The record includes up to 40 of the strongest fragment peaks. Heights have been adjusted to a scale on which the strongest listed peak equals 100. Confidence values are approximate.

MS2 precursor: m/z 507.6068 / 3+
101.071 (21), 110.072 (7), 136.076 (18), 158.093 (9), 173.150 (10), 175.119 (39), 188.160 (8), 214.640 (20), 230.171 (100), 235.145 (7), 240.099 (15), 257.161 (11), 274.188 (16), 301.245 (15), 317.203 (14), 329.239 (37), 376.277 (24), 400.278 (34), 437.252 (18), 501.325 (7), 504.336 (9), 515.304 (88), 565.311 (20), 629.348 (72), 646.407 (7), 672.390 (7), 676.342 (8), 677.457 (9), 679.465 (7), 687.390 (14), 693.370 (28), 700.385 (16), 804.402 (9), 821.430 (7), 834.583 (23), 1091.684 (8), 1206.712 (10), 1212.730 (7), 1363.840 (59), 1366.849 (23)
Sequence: [TMT6plex]-VADNAQQQYVR - 99%
Chemical formula: C62[13C]4H106N19[15N]O21; Error: +2.6 ppm; Share of listed intensity explained: 67%; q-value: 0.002; Protein match: ATP-dependent RNA helicase DDX54 (DDX54, Q8TDD1); Protein's organism: Homo sapiens; Precursor neutral mass: 1519.799 Da; Stretches of unproven order: none
Labelled peaks: 175.119 = y1, 274.188 = y2, 437.252 = y3, 565.311 = y4, 693.370 = y5, 821.430 = y6, 329.239 = b1, 400.278 = b2, 515.304 = b3, 629.348 = b4, 700.385 = b5, 158.093 = y1-NH3, 257.161 = y2-NH3, 676.342 = y5-NH3, 804.402 = y6-NH3, 301.245 = a1, 672.390 = a5, 101.071 = imm. Q, 136.076 = imm. Y, 230.171 = tag ion

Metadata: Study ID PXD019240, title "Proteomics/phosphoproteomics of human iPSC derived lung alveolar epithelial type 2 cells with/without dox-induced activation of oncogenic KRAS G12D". organism=Homo sapiens. Cleaved with trypsin. Spectra were acquired on Q Exactive HF-X. Fragments with a clear isotope pattern were recalculated as singly charged ions.